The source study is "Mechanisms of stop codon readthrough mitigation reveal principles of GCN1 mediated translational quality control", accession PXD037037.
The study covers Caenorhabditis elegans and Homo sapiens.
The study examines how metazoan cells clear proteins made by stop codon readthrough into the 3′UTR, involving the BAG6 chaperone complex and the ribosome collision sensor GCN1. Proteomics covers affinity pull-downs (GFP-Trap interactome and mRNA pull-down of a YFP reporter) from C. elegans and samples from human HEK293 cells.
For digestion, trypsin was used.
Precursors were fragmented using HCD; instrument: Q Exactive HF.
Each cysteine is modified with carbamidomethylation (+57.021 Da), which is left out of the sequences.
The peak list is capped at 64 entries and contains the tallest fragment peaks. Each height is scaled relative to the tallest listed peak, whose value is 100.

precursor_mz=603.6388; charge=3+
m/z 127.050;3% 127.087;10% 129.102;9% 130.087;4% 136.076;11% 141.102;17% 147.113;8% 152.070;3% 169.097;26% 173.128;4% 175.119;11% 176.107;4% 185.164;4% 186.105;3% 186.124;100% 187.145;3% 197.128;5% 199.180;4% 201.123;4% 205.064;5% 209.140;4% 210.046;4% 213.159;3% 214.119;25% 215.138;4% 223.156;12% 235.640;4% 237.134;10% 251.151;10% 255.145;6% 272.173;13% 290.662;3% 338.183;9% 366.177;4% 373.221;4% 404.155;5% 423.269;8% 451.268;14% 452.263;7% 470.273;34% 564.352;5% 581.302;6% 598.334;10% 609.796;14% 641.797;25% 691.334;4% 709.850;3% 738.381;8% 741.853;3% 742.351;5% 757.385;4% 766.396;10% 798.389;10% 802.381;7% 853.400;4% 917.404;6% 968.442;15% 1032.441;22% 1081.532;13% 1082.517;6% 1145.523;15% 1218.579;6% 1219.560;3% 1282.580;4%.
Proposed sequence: NVLTVHIDDGM[+15.9949]QPTPR
ID confidence: 0.99
Calculated mass: 1807.8887 Da | Precursor error: +3.3 ppm | Share of listed intensity explained: 76% | Source protein: ERGIC-53-like protein (ile-1, G5EDE8) | Location: 193-208 | Order not shown by the fragments: N1-V2, G10-M11
Fragment annotation:
m/z 127.050;3%[?] 127.087;10%[?] 129.102;9%[?] 130.087;4%[?] 136.076;11%[?] 141.102;17%[?] 147.113;8%[?] 152.070;3%[?] 169.097;26%[?] 173.128;4%[internal TV-CO] 175.119;11%[y1] 176.107;4%[?] 185.164;4%[internal VL-CO] 186.105;3%[?] 186.124;100%[a2] 187.145;3%[internal LT-CO] 197.128;5%[internal LT-H2O] 199.180;4%[?] 201.123;4%[internal TV] 205.064;5%[internal GM[+15.9949]] 209.140;4%[internal VH-CO] 210.046;4%[?] 213.159;3%[internal VL] 214.119;25%[b2] 215.138;4%[internal LT] 223.156;12%[internal HI-CO] 235.640;4%[y4^2] 237.134;10%[internal VH] 251.151;10%[internal HI] 255.145;6%[y2-NH3] 272.173;13%[y2] 290.662;3%[y5-H2O^2] 338.183;9%[internal TVH] 366.177;4%[internal HID] 373.221;4%[y3] 404.155;5%[?] 423.269;8%[?] 451.268;14%[internal LTVH] 452.263;7%[y4-H2O] 470.273;34%[y4] 564.352;5%[?] 581.302;6%[y5-NH3] 598.334;10%[y5] 609.796;14%[y11-CH4SO^2] 641.797;25%[y11^2] 691.334;4%[y12^2] 709.850;3%[b13-H2O^2] 738.381;8%[?] 741.853;3%[y13^2] 742.351;5%[y13^2 M+1] 757.385;4%[?] 766.396;10%[y14-CH4SO^2] 798.389;10%[y14^2] 802.381;7%[y7] 853.400;4%[?] 917.404;6%[y8] 968.442;15%[y9-CH4SO] 1032.441;22%[y9] 1081.532;13%[y10-CH4SO] 1082.517;6%[?] 1145.523;15%[y10] 1218.579;6%[y11-CH4SO] 1219.560;3%[?] 1282.580;4%[y11].